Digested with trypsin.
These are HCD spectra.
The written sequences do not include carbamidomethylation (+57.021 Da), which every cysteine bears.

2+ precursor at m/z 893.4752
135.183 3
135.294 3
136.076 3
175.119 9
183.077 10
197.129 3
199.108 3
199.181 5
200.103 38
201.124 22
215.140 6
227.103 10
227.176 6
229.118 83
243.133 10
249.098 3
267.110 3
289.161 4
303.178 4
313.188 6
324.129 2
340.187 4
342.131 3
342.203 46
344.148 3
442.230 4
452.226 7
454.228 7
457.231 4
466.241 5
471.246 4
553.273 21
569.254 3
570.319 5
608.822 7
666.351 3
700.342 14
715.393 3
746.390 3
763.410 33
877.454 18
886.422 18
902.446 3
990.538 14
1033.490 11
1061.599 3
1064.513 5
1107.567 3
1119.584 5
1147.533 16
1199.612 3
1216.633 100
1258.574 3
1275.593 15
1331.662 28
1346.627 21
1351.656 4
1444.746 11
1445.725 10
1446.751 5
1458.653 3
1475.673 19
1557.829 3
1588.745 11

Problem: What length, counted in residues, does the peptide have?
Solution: It contains 16 residues.

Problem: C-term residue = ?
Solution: R (arginine).

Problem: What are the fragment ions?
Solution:
175.119,y1+
303.178,y3+
466.241,y4+
553.273,y5+
666.351,y6+
763.410,y7+
877.454,y8+
990.538,y9+
1119.584,y10+
1216.633,y11+
608.822,y11++
1331.662,y12+
1444.746,y13+
1557.829,y14+
229.118,b2+
342.203,b3+
570.319,b5+
746.390,y7-NH3+
1199.612,y11-NH3+
201.124,a2+
199.108,internal-PE-CO
199.181,internal-IL-CO
215.140,internal-EI-CO
227.103,internal-PE
227.176,internal-IL
243.133,internal-EI
340.187,internal-PEL
342.131,internal-DPE
454.228,internal-PELN
471.246,internal-EILD
136.076,Imm-Y

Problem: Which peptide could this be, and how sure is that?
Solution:
1) VEILDPELNPISYGAR | 0.99
Probably co-isolated: AQIEAQNFWFTYNR (2+, m/z 894.43): b2+ 200.103, y2+ 289.161, b3+ 313.188, b4+ 442.230, y3+ 452.226, y5+ 700.342, y6+ 886.422, y7+ 1033.490, y8+ 1147.533, y9+ 1275.593, y10+ 1346.627, y11+ 1475.673